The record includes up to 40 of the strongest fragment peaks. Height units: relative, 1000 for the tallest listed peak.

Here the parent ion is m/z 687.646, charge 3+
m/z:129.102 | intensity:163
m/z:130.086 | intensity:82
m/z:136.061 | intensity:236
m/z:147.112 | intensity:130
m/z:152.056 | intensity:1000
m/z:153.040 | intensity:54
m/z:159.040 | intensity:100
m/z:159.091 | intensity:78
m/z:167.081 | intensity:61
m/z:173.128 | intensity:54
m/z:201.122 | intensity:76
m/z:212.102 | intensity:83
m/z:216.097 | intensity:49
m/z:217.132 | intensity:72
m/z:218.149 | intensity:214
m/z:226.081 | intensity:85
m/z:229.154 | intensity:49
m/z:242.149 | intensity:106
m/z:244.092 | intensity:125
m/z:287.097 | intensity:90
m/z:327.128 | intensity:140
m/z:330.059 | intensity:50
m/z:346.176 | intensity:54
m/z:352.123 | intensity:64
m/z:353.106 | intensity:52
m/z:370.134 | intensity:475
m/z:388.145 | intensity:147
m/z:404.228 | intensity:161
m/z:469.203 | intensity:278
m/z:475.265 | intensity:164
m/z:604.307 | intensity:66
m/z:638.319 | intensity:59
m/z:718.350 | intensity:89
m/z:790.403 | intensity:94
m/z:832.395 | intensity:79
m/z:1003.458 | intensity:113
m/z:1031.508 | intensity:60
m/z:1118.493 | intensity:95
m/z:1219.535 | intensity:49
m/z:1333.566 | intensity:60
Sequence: (+43.01)-DQTVIQNTDGNNNEAWAK (probable, 90%)
Theoretical neutral mass: 2059.9195 Da
Bonds covered: 13 of 17
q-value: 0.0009
Protein match: Serotransferrin (TF, Q29443)
Location: 561-578
Taxon: Bos taurus
Residues whose order the peaks leave open: V4-Q6, T8-D9, G10-N11
Annotation: 147.11 y1; 218.15 y2; 404.23 y3; 475.27 y4; 604.31 y5; 718.35 y6; 832.40 y7; 1003.46 y9; 1219.54 y11; 1333.57 y12; 159.04 b1; 287.10 b2; 388.15 b3; 129.10 y1-H2O; 130.09 y1-NH3; 201.12 y2-NH3; 370.13 b3-H2O; 469.20 b4-H2O; 216.10 internal NT; 226.08 internal NE-H2O; 242.15 internal IQ; 244.09 internal NE; 159.09 imm W

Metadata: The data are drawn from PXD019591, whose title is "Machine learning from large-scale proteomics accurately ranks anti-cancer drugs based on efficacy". Sample origin: Homo sapiens. Conditions of this sample: material: cancer cell line. Cleaved with trypsin. Acquisition details: instrument Q Exactive Plus, fragmentation HCD.